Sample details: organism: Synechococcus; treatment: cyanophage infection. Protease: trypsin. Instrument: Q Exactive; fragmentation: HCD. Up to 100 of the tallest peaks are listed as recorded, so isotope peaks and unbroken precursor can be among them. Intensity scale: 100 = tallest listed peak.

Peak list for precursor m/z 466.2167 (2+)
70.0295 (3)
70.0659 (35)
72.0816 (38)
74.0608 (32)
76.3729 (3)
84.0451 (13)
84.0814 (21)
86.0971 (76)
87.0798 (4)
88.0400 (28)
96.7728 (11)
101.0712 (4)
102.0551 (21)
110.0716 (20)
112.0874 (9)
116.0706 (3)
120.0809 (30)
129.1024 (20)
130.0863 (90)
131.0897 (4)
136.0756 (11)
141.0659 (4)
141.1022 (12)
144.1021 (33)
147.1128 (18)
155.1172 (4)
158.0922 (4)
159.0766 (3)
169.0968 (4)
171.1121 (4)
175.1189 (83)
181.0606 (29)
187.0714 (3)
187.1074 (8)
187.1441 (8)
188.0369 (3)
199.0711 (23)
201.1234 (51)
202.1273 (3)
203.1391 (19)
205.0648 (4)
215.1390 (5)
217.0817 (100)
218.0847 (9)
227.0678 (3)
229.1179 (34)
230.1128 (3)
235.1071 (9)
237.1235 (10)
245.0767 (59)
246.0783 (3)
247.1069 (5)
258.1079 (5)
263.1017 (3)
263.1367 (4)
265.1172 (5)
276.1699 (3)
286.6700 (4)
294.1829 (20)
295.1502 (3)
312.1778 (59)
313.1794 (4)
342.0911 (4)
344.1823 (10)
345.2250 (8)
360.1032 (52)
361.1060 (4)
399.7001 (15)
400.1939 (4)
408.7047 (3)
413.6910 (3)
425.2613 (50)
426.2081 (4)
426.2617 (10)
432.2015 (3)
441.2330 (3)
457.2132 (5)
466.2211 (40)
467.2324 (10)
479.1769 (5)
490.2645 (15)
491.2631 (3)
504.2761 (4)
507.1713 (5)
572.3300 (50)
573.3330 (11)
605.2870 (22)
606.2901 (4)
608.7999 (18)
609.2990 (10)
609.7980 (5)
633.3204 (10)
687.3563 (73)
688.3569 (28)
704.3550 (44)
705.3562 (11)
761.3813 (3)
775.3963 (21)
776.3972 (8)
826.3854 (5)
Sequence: DEDFIHR
Confidence: 0.99
Modified residues: none; Theoretical neutral mass: 930.4195 Da; Share of listed intensity explained: 53%; Order not shown by the fragments: none
Ion assignments: {"217.0817": "a2", "175.1189": "y1", "86.0971": "immonium L/I", "687.3563": "y5", "245.0767": "b2", "312.1778": "y2", "360.1032": "b3", "572.3300": "y4", "425.2613": "y3", "466.2211": "precursor++", "120.0809": "immonium F", "88.0400": "a1", "688.3569": "y5 M+1", "102.0551": "immonium E", "110.0716": "immonium H", "399.7001": "y6-H2O++", "84.0451": "immonium E-H2O", "573.3330": "y4 M+1", "426.2617": "y3 M+1", "344.1823": "y5++", "112.0874": "immonium R-NH3", "235.1071": "internal DF-CO", "218.0847": "a2 M+1", "507.1713": "b4", "457.2132": "precursor-H2O++", "479.1769": "a4", "342.0911": "b3-H2O", "313.1794": "y2 M+1", "400.1939": "y6-NH3++", "361.1060": "b3 M+1", "158.0922": "y1-NH3", "286.6700": "y4++", "295.1502": "y2-NH3", "408.7047": "y6++", "246.0783": "b2 M+1", "263.1017": "internal DF", "227.0678": "b2-H2O"}